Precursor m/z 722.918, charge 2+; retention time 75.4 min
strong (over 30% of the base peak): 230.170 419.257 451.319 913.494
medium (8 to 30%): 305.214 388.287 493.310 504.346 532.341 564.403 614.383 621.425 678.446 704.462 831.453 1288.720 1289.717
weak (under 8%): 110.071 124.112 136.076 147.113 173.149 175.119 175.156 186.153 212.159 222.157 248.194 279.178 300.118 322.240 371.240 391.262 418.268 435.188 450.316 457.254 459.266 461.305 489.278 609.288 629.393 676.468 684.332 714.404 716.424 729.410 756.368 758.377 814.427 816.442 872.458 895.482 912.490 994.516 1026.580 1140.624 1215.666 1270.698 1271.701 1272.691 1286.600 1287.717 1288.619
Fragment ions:
- 136.076: immonium Y
- 300.118: int PSD
- 305.214: whole tag
- 391.262: a1+
- 419.257: b1+
- 451.319: y1+
- 457.254: y5++
- 504.346: a2+
- 532.341: b2+
- 614.383: y2+
- 629.393: b3+
- 714.404: parent-NH3++
- 716.424: b4+
- 729.410: y3+
- 814.427: b5-NH3+
- 816.442: y4+
- 831.453: b5+
- 895.482: y5-H2O+
- 913.494: y5+
- 994.516: b6+
- 1026.580: y6+
Putative IDs:
1. (tmtpro)-NLPSDYK(tmtpro) (prob. 99%)
Mods: a TMTpro tag on the N-terminus and a TMTpro tag on K7
Calculated monoisotopic mass: 1443.8219 Da
Matched intensity: 55%
Backbone bonds with an ion: 6 of 6
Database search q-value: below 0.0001
Protein match: Pleckstrin homology domain-containing family A member 7 (PLEKHA7, Q6IQ23)
Position in protein: 490-496
Organism: Homo sapiens
Order not shown by the fragments: none

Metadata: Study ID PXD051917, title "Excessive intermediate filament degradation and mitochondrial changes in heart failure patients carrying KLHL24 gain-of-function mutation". Organism of origin: Homo sapiens. Digestion enzyme: trypsin. Fragmentation: HCD; instrument: Orbitrap Exploris 480.